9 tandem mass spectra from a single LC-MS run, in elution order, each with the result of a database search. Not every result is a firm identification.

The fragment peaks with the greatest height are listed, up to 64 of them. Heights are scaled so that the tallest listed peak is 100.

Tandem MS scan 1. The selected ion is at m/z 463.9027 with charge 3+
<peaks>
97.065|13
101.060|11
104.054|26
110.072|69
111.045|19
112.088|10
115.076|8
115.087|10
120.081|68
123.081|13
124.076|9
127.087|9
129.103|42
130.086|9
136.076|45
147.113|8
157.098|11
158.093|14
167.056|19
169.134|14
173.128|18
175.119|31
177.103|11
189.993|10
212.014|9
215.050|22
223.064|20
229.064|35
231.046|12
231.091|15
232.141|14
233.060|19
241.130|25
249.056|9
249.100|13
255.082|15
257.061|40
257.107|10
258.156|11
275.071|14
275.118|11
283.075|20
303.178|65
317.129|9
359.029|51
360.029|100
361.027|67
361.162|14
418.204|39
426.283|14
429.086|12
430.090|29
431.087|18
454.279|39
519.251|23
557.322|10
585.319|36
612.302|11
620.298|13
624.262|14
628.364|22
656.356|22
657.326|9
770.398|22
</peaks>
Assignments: {"104.054": "imm. M", "112.088": "imm. R-NH3", "158.093": "y1-NH3+", "175.119": "y1+", "232.141": "y2+", "241.130": "b2-NH3+", "258.156": "b2+", "303.178": "y3+", "317.129": "int(MAN)", "418.204": "y4+", "426.283": "a4+", "454.279": "b4+", "519.251": "y5+", "557.322": "a5+", "585.319": "b5+", "620.298": "y6+", "628.364": "a6+", "656.356": "b6+", "770.398": "b7+"}
Proposed peptide: TRPVMANTTDAGR, confident, 99%

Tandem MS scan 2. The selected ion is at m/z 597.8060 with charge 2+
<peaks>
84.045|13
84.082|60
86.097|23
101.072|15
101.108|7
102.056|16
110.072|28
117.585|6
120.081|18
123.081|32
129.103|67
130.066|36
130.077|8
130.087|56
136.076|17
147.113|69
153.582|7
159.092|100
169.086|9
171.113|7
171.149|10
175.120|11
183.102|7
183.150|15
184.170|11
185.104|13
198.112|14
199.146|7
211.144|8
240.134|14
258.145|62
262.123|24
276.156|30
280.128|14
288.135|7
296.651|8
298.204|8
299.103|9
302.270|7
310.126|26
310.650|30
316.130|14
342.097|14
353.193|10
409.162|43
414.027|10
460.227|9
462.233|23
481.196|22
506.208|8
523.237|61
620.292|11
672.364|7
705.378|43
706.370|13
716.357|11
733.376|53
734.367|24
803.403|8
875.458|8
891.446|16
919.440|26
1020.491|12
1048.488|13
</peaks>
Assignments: {"84.045": "imm. E-H2O", "84.082": "imm. K-NH3", "86.097": "imm. L/I", "101.108": "imm. K", "102.056": "imm. E", "110.072": "imm. H", "129.103": "y1-H2O+", "130.087": "y1-NH3+", "147.113": "y1+", "159.092": "imm. W", "183.150": "int(PL-CO)", "185.104": "b1+", "211.144": "int(PL)", "258.145": "y2-H2O+", "262.123": "b4++", "276.156": "y2+", "288.135": "int(WE-CO)", "310.650": "b5++", "316.130": "int(WE)", "460.227": "b7++", "462.233": "y3+", "506.208": "b4-NH3+", "523.237": "b4+", "620.292": "b5+", "705.378": "a6+", "716.357": "b6-NH3+", "733.376": "b6+", "1048.488": "b8+"}
Proposed peptide: (fo)-RHSNPLWEK, likely, 80% or none of these, unlikely, 20%

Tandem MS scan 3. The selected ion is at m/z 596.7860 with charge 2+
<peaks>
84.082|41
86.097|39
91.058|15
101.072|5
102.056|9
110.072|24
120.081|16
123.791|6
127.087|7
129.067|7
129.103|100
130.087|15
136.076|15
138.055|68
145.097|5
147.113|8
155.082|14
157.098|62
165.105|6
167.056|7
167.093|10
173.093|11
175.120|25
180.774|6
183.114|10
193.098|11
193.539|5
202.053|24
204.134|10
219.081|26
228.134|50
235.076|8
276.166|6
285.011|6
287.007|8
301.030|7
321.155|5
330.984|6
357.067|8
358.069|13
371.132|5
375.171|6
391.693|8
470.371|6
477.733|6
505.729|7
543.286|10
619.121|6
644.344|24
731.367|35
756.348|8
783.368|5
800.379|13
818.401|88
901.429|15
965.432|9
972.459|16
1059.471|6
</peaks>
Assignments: {"86.097": "imm. L/I", "129.103": "a2+", "157.098": "b2+", "175.120": "y1+", "219.081": "int(AM(ox))", "228.134": "b3+", "235.076": "int(M(ox)S)", "276.166": "y2+", "375.171": "b4+", "543.286": "y5+", "644.344": "y6+", "731.367": "y7+", "800.379": "y8-H2O+", "818.401": "y8+", "965.432": "y9+"}
Proposed peptide: GVAM(ox)SSTD(-h2o)GLTR, probable, 85% or none of these, unlikely, 15%

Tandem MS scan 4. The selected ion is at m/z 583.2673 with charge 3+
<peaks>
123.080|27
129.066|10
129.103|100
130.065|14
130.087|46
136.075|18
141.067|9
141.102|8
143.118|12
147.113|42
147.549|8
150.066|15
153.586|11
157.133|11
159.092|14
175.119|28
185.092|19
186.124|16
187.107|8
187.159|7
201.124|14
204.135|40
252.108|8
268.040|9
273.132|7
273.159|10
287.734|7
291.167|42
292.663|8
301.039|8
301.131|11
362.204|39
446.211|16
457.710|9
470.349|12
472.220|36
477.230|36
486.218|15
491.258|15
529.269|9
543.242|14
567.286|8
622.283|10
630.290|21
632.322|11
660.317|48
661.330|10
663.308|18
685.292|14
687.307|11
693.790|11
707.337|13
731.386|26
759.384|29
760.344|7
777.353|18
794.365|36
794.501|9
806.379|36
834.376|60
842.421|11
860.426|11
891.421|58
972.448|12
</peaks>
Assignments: {"129.066": "b2+", "129.103": "y1-H2O+", "130.087": "y1-NH3+", "147.113": "y1+", "159.092": "imm. W", "186.124": "y2-H2O+", "187.107": "y2-NH3+", "204.135": "y2+", "273.159": "y3-H2O+", "291.167": "y3+", "362.204": "y4+", "457.710": "y8++", "477.230": "y5+", "486.218": "b9++", "543.242": "b10++", "630.290": "b6+", "663.308": "y6+", "687.307": "b7+", "693.790": "b12++", "777.353": "y7+", "806.379": "a8+", "834.376": "b8+"}
Proposed peptide: GATERDGFHNWN(deam)ASGK, confident, 99%

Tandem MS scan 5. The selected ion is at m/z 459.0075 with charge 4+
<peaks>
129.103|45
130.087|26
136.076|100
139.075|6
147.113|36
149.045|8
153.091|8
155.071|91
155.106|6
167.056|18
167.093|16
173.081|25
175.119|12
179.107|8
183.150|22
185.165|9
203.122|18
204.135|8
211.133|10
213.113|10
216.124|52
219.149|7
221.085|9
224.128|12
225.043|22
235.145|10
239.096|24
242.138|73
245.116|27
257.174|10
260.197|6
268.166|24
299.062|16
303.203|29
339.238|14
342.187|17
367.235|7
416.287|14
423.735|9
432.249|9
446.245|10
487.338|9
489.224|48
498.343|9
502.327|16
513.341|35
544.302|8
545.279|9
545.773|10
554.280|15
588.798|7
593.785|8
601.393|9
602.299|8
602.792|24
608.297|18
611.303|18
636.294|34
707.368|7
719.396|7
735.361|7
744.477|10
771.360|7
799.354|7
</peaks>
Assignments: {"129.103": "y1-H2O+", "130.087": "y1-NH3+", "147.113": "y1+", "257.174": "y5++", "268.166": "int(PIG)", "303.203": "y3+", "367.235": "int(VPIG)", "416.287": "y4+", "446.245": "b7++", "513.341": "y5+", "545.279": "b9-H2O++", "545.773": "b9-NH3++", "554.280": "b9++", "602.299": "b10-H2O++", "602.792": "b10-NH3++", "611.303": "b10++"}
Proposed peptide: QIRIEGH(cam)TDNVPIGVK, unlikely, 20% or (cam)-QIRIEGHTDNVPIGVK, unlikely, 10% or QIRIE(cam)GHTDNVPIGVK, unlikely, 5% or none of these, likely, 65%
Too few site-determining ions to place the modification firmly.

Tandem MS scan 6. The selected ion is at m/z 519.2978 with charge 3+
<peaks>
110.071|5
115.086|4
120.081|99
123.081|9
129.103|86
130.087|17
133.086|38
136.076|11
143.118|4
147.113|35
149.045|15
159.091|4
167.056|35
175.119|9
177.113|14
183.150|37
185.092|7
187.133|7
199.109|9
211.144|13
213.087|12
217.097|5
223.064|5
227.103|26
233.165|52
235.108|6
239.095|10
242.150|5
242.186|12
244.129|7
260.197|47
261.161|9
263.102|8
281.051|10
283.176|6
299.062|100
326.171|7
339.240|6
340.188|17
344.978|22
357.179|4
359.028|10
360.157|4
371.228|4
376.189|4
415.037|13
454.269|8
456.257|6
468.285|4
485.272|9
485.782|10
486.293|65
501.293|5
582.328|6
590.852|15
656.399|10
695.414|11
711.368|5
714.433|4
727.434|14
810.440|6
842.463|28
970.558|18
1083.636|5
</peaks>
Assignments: {"120.081": "imm. F", "129.103": "y1-H2O+", "130.087": "y1-NH3+", "147.113": "y1+", "183.150": "int(PL-CO)", "185.092": "int(DP-CO)", "199.109": "int(PE-CO)", "211.144": "int(PL)", "213.087": "int(DP)", "227.103": "int(PE)", "233.165": "a2+", "235.108": "int(FD-CO)", "242.150": "int(AGL)", "242.186": "y2-H2O+", "244.129": "int(KD)", "260.197": "y2+", "261.161": "b2+", "263.102": "int(FD)", "326.171": "int(DPL)", "339.240": "int(PLK)", "340.188": "int(LPE)", "357.179": "int(DAGL)", "360.157": "int(FDP)", "371.228": "y3-H2O+", "376.189": "b3+", "454.269": "int(DPLK)", "468.285": "y4-H2O+", "485.782": "y9++", "486.293": "y4+", "582.328": "int(PLKDAG)", "590.852": "y11++", "656.399": "y6+", "727.434": "y7+", "842.463": "y8+", "970.558": "y9+", "1083.636": "y10+"}
Proposed peptide: IFDPLKDAGLPELK, confident, 99%

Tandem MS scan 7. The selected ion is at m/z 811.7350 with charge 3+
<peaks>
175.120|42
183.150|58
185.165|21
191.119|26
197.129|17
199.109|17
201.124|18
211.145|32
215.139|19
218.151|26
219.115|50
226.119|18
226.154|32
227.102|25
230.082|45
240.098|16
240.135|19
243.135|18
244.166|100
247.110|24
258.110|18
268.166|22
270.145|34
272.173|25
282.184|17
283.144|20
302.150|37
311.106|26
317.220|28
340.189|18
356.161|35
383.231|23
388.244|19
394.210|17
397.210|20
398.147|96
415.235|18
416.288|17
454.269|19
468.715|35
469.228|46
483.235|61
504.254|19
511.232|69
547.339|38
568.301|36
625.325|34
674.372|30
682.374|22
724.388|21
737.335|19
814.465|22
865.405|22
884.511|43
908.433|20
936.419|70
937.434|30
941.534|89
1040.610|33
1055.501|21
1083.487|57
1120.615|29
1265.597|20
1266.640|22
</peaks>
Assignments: {"201.124": "y2-NH3+", "218.151": "y2+", "268.166": "int(GPI)", "317.220": "y3+", "340.189": "int(LPE)", "397.210": "int(GPIE)", "398.147": "b3+", "416.288": "y4+", "468.715": "b8++", "469.228": "int(PIEE)", "483.235": "a4+", "511.232": "b4+", "568.301": "int(PIEEV)", "674.372": "y6+", "884.511": "y8+", "908.433": "a8+", "936.419": "b8+", "941.534": "y9+", "1040.610": "y10+", "1055.501": "a9+", "1083.487": "b9+"}
Proposed peptide: YD(-h2o)HLPEQAFYM(ox)VGPIEEVVAK, probable, 85% or none of these, unlikely, 15%

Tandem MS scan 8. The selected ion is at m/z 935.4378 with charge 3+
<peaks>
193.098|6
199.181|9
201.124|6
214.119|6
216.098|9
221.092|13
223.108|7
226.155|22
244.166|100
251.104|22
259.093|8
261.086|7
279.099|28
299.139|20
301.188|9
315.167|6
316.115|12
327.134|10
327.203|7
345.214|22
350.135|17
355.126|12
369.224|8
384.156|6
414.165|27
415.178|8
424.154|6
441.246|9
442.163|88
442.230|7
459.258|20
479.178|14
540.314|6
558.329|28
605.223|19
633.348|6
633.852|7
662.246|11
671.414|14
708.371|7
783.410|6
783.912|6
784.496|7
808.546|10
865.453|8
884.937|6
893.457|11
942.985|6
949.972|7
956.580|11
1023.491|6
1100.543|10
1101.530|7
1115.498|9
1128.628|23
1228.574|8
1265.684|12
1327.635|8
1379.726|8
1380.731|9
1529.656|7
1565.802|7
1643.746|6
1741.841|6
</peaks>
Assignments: {"193.098": "int(YG-CO)", "214.119": "int(VN)", "216.098": "int(NT)", "221.092": "int(YG)", "226.155": "y2-H2O+", "244.166": "y2+", "251.104": "a2+", "259.093": "int(EE)", "261.086": "b2-H2O+", "279.099": "b2+", "299.139": "int(YY-CO)", "315.167": "int(VNT)", "316.115": "int(GEE)", "327.134": "int(YY)", "327.203": "y3-H2O+", "345.214": "y3+", "350.135": "int(YGE)", "384.156": "int(YYG)", "414.165": "a3+", "424.154": "b3-H2O+", "441.246": "y4-H2O+", "442.163": "b3+", "442.230": "y4-NH3+", "459.258": "y4+", "479.178": "int(YGEE)", "540.314": "y5-H2O+", "558.329": "y5+", "605.223": "b4+", "633.348": "y12++", "633.852": "y12++ M+1", "662.246": "b5+", "671.414": "y6+", "783.410": "y14++", "783.912": "y14++ M+1", "784.496": "y7+", "884.937": "y16-NH3++", "893.457": "y16++", "942.985": "y17++", "956.580": "y9+", "1100.543": "y20++", "1128.628": "y11+", "1265.684": "y12+", "1379.726": "y13+", "1380.731": "y13+ M+1", "1565.802": "y14+"}
Proposed peptide: (fo)-SYYYGEEVGYWNHGDTALIVNTPK, probable, 90%

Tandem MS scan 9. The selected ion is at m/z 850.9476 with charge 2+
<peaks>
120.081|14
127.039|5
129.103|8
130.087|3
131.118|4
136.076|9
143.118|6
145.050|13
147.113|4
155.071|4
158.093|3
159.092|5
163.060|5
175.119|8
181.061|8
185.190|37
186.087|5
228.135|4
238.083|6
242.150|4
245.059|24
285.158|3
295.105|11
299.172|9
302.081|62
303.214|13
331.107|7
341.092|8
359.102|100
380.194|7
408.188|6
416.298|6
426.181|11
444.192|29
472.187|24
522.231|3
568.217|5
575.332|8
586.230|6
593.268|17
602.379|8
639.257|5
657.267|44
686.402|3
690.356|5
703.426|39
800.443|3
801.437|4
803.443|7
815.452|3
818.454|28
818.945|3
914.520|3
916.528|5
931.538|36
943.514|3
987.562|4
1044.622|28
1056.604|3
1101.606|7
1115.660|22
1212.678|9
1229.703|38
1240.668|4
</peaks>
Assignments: {"129.103": "y1-H2O+", "130.087": "y1-NH3+", "147.113": "y1+", "158.093": "int(NA-CO)", "159.092": "imm. W", "181.061": "b2-CH4SO+", "186.087": "int(NA)", "228.135": "int(IN)", "238.083": "b3-CH4SO+", "245.059": "b2+", "285.158": "int(GIN)", "295.105": "b4-CH4SO+", "299.172": "int(INA)", "302.081": "b3+", "303.214": "y2+", "331.107": "a4+", "341.092": "b4-H2O+", "359.102": "b4+", "408.188": "b5-CH4SO+", "416.298": "y3+", "444.192": "a5+", "472.187": "b5+", "522.231": "b6-CH4SO+", "568.217": "b6-H2O+", "586.230": "b6+", "593.268": "b7-CH4SO+", "602.379": "y4+", "639.257": "b7-H2O+", "657.267": "b7+", "686.402": "y5-NH3+", "703.426": "y5+", "800.443": "y6-H2O+", "818.454": "y6+", "818.945": "precursor-CH4SO++", "931.538": "y7+", "1044.622": "y8+", "1115.660": "y9+", "1212.678": "y10-NH3+", "1229.703": "y10+"}
Proposed peptide: M(ox)N(-nh3)GGINALLDTWIRK, likely, 75% or none of these, unlikely, 25%

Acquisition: Sample species: Nitrospira moscoviensis. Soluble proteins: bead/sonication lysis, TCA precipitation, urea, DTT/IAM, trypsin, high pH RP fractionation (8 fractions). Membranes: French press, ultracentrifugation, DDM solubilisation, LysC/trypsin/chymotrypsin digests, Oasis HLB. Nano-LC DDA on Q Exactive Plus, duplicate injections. Experimental condition: strain: M-1; genome: NZ_CP011801.1; material: cells; medium: NOB mineral salts medium with nitrite; setting: membrane bioreactor, steady state; extract: membrane protein fraction (DDM solubilised). The protein sample was treated with trypsin for digestion.